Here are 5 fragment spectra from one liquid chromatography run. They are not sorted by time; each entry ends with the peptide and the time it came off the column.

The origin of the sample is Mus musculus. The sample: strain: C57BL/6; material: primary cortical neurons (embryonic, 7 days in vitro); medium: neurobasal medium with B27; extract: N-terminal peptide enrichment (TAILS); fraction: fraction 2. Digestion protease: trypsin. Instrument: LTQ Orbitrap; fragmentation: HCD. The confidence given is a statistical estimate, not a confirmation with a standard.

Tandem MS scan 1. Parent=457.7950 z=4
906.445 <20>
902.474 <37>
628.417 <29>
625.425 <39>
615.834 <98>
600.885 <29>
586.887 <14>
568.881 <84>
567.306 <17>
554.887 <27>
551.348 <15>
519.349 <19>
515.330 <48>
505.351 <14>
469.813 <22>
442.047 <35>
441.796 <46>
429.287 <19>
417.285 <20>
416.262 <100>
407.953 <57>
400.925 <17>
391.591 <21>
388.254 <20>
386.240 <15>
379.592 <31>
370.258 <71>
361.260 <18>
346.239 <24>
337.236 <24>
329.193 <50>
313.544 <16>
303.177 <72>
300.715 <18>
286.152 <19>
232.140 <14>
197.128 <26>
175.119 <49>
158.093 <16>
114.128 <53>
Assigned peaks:
mz,ion
175.12,y1 +R
232.14,y2 +G
303.18,y3 +A
416.26,y4 +L
515.33,y5 +V
628.42,y6 +L
568.88,y11++
379.59,y11+++
551.35,b9++
600.89,b10++ +V
400.93,b10+++
158.09,y1-NH3
286.15,y3-NH3
386.24,b6-H2O++
361.26,a3
441.80,p-CH4SO++++
442.05,p-CH4SO++++ isotope
Rank 1: [Dimethyl]-GK[Dimethyl]FM[Oxidation]K[Dimethyl]PGK[Dimethyl]VVLVLAGR
How sure: 90%
Eluted at 49.6 min

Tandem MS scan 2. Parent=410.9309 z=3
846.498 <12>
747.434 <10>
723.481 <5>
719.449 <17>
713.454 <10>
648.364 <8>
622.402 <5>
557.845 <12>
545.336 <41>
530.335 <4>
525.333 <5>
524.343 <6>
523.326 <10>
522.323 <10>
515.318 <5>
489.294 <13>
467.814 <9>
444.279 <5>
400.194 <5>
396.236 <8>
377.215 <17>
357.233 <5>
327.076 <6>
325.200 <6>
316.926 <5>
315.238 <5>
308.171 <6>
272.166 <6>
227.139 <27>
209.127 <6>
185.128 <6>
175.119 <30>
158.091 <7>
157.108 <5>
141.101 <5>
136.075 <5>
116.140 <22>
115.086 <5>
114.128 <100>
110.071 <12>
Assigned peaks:
mz,ion
175.12,y1 +R
377.22,y3 +TT
648.36,y5 +K[Dimethyl]D
747.43,y6 +V
846.50,y7 +V
545.34,y9++ +SK[Dimethyl]
157.11,y1-H2O
158.09,y1-NH3
114.13,a1
Rank 1: [Dimethyl]-LSK[Dimethyl]VVK[Dimethyl]DTTR
How sure: 90%
Eluted at 24.9 min

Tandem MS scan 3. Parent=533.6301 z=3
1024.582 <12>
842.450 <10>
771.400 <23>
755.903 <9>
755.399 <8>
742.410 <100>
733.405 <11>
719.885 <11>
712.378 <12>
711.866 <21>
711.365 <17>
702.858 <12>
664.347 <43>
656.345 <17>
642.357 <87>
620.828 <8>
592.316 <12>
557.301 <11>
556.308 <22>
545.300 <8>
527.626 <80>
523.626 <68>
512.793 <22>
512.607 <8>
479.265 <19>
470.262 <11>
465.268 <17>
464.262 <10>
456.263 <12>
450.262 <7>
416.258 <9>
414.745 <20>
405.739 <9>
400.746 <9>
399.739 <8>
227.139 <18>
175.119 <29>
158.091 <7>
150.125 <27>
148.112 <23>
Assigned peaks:
mz,ion
175.12,y1 +R
416.26,y3 +QL
545.30,y4 +E
642.36,y5 +P
771.40,y6 +E
464.26,y7++ +K[Dimethyl]
1024.58,y8 +P
512.79,y8++
556.31,y9++ +S
620.83,y10++ +E
664.35,y11++ +S
742.41,y12++ +K[Dimethyl]
414.75,b7++
479.27,b8++ +E
592.32,b10++ +PE
656.35,b11++ +Q
158.09,y1-NH3
733.41,y12-H2O++
470.26,b4-H2O
557.30,b5-H2O
405.74,b7-H2O++
527.63,p-H2O+++
Rank 1: [Dimethyl]-SK[Dimethyl]SESPK[Dimethyl]EPEQLR
How sure: 90%
Eluted at 26.4 min

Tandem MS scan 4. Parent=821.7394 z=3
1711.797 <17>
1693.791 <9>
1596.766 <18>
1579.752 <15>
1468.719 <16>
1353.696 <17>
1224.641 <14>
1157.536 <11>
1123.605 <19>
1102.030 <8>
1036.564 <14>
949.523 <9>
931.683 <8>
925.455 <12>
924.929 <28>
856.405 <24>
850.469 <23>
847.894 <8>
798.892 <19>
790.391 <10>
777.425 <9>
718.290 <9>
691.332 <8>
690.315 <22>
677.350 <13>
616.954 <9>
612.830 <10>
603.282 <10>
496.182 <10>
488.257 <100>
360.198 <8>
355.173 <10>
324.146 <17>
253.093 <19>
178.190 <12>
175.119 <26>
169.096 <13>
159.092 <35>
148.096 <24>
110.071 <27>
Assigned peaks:
mz,ion
175.12,y1 +R
360.20,y4 +GGA
488.26,y6 +GA
603.28,y7 +D
690.32,y8 +S
850.47,y9 +K[Dimethyl:2H(4)]
949.52,y10 +V
1036.56,y11 +S
1123.61,y12 +S
1224.64,y13 +T
612.83,y13++
1353.70,y14 +E
677.35,y14++
1468.72,y15 +D
1596.77,y16 +Q
798.89,y16++
1711.80,y17 +D
856.41,y17++
924.93,y18++ +H
1102.03,y21++ +PAW
1579.75,y16-NH3
790.39,y16-NH3++
1693.79,y17-H2O
847.89,y17-NH3++
1157.54,y22-H2O++
169.10,internal PA
253.09,internal HD
324.15,internal WH
355.17,internal PAW
496.18,internal HDQD
110.07,Imm-H
159.09,Imm-W
Rank 1: [Dimethyl:2H(4)]-VEPAWHDQDETSSVK[Dimethyl:2H(4)]SDGAGGAR
How sure: 90%
Eluted at 41.1 min

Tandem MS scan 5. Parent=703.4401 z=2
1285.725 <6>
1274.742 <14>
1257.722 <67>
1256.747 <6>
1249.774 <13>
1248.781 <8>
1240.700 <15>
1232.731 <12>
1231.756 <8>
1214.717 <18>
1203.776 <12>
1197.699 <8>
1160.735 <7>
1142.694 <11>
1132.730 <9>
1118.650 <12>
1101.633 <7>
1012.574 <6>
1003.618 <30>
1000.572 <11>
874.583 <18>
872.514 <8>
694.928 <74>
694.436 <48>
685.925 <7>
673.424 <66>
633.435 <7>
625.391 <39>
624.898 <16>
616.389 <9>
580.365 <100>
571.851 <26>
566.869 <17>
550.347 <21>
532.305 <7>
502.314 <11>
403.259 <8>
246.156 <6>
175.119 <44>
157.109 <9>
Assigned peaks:
mz,ion
175.12,y1 +R
246.16,y2 +A
633.44,y5 +VQK[Dimethyl:2H(4)]
874.58,y7 +QL
1003.62,y8 +E
502.31,y8++
580.37,y9++ +R
1274.74,y10 +D
403.26,b3 +[Dimethyl:2H(4)]-VDR
532.31,b4 +E
872.51,b7 +QLV
1000.57,b8 +Q
1160.74,b9 +K[Dimethyl:2H(4)]
1231.76,b10 +A
616.39,b10++
157.11,y1-H2O
1256.75,y10-H2O
1257.72,y10-NH3
1132.73,a9
694.44,p-H2O++
694.93,p-NH3++
Rank 1: [Dimethyl:2H(4)]-VDREQLVQK[Dimethyl:2H(4)]AR
How sure: 90%
Eluted at 29.5 min